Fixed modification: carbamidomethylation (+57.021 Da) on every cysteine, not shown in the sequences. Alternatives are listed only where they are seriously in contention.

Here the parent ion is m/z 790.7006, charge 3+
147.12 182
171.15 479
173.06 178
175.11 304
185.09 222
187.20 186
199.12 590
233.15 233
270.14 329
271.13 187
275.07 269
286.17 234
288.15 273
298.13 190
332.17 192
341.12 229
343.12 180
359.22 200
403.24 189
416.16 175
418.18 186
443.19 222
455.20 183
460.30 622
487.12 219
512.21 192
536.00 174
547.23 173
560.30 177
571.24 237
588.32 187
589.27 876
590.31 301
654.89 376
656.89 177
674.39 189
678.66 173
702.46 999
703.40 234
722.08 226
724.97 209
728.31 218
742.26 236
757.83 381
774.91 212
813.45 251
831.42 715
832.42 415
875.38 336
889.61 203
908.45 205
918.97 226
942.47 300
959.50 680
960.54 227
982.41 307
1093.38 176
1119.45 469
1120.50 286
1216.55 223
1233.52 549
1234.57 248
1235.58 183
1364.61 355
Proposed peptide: VVAATGDGGFMMNCQELETALR - 99%
Elemental formula: C98H160N28O34S3
Calculated monoisotopic mass: 2369.0814 Da
Cleavages seen: 15 of 21
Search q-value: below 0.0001
Order taken from the database: A4-G9
Interpreted peaks: 702.46 y6, 589.27 y5, 831.42 y7, 959.50 y8, 460.30 y4, 199.12 b2, 1233.52 y10, 171.15 a2, 1119.45 y9, 832.42 y7 isotope, 1364.61 y11, 875.38 b10, 270.14 b3, 175.11 y1, 590.31 y5 isotope, 942.47 y8-NH3, 1120.50 y9 isotope, 288.15 y2, 1234.57 y10 isotope, 571.24 y5-H2O, 703.40 y6 isotope, 341.12 b4 or y3-H2O, 960.54 y8 isotope, 1216.55 y10-NH3, 443.19 y4-NH3, 728.31 b9, 359.22 y3, 560.30 y9²⁺ or b12-H2O²⁺, 416.16 y7²⁺

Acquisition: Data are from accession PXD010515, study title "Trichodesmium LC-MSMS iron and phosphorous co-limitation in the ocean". The sample was taken from Trichodesmium erythraeum IMS101. Sample details: strain: IMS101. Digestion protease: trypsin. The mass spectrometer used for acquisition was Orbitrap Fusion. MS2 resolution: low (0.5 m/z tolerance).